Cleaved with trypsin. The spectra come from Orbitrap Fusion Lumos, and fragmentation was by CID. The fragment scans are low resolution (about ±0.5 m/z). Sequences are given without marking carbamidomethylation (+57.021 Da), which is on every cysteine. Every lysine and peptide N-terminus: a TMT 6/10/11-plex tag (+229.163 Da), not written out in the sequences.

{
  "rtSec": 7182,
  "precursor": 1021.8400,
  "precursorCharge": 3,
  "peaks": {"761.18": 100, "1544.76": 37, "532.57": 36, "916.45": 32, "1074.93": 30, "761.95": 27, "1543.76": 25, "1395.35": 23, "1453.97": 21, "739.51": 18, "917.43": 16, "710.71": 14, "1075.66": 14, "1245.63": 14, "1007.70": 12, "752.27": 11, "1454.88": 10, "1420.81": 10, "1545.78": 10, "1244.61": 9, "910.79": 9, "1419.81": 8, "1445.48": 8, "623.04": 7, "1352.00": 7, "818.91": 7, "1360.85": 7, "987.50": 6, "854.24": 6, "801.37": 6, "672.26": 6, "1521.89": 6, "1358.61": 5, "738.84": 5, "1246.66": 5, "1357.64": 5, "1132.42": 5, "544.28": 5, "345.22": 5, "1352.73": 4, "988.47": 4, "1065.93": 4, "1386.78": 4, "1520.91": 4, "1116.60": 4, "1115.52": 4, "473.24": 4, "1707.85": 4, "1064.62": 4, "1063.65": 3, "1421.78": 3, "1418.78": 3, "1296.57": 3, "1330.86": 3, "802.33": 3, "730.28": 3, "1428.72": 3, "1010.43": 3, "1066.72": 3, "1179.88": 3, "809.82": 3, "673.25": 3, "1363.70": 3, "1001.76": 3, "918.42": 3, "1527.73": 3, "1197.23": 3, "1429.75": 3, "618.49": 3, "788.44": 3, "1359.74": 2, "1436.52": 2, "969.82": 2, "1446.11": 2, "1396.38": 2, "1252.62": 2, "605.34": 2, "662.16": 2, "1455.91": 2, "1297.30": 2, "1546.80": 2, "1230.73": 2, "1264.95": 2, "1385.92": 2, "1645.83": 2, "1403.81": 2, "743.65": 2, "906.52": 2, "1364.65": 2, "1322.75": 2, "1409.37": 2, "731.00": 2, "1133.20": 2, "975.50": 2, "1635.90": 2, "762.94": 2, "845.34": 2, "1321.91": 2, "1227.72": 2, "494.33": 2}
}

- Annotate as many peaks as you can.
  y5 at 605.34, y7 +KT at 1063.65, y7++ at 532.57, y10 +SGD at 1322.75, y11 +P at 1419.81, y11++ at 710.71, y12 +T at 1520.91, y12++ at 761.18, y13 +D at 1635.90, y14++ +A at 854.24, y15++ +I at 910.79, y18++ +AQE at 1074.93, b1 +D at 345.22, b2 +Q at 473.24, b3 +A at 544.28, b4 +Q at 672.26, b5 +E at 801.37, b6 +D at 916.45, b7 +A at 987.50, b8 +Q at 1115.52, b9 +E at 1244.61, b10 +I at 1357.64, b11 +A at 1428.72, b12 +D at 1543.76, b23++ at 1445.48, y12-H2O++ or y12-NH3++ at 752.27, b4 iso1 at 673.25, b5 iso1 at 802.33, b6 iso1 at 917.43, b7 iso1 at 988.47, b11 iso1 at 1429.75

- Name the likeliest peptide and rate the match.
  1) DQAQEDAQEIADTPSGDKTSLETR [0.99]

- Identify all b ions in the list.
  b1, b2, b3, b4, b5, b6, b7, b8, b9, b10, b11, b12 and b23.